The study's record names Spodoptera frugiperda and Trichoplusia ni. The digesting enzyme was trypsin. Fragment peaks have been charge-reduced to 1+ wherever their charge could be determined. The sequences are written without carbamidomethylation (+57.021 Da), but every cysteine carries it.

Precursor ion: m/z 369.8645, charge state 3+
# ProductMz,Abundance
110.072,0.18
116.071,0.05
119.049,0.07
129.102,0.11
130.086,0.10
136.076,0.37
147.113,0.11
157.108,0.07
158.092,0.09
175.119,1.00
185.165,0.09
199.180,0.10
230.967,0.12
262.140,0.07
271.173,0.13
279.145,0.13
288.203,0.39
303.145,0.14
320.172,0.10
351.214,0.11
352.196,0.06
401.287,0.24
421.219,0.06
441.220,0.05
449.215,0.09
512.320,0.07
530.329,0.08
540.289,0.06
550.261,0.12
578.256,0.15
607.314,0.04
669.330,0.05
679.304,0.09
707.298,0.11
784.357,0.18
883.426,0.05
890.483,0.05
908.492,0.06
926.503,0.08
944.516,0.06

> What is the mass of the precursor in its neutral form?
Using (m/z − 1.00728) × 3, the mass is 1106.572 Da.

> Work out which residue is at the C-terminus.
Arginine (R)

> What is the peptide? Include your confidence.
YREEELLR
P(correct): 99%

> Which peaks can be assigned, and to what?
136.08 immonium Y, 157.11 y1-H2O, 158.09 y1-NH3, 175.12 y1, 271.17 y2-NH3, 288.20 y2, 303.15 b2-NH3, 320.17 b2, 401.29 y3, 421.22 a3, 449.22 b3, 512.32 y4-H2O, 530.33 y4, 550.26 a4, 578.26 b4, 679.30 a5, 707.30 b5, 926.50 y7-H2O, 944.52 y7

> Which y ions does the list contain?
y1, y2, y3, y4 and y7.

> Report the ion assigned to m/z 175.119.
m/z 175.119 represents y1, namely the last residue (R), charge 1+.

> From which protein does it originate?
SFRICE_003270 (SFRICE_003270, A0A2H1VJU1, Spodoptera frugiperda), residues 1428 to 1435; it is shared, with other genes numbering 1.

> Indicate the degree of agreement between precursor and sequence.
The deviation from the calculated m/z of 369.8646 is -0.3 ppm.